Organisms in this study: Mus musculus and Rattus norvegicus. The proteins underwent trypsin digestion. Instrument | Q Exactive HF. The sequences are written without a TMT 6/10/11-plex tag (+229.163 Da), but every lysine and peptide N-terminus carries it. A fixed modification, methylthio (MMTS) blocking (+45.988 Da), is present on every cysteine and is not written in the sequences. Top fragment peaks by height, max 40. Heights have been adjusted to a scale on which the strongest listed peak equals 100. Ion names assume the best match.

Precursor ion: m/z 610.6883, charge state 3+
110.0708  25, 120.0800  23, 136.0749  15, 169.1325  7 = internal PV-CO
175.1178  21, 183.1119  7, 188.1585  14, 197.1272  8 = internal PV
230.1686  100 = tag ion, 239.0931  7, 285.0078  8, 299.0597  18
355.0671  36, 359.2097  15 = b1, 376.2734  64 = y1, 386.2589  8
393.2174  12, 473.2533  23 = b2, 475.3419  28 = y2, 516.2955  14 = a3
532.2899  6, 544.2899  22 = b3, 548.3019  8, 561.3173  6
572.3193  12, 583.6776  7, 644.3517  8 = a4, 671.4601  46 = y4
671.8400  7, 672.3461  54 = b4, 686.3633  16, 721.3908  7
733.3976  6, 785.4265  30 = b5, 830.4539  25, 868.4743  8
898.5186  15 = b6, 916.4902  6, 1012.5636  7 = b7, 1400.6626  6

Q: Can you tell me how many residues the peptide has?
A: The peptide is 12 residues long.

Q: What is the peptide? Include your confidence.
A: ENAQLLNM[Oxidation]PVVK (99%)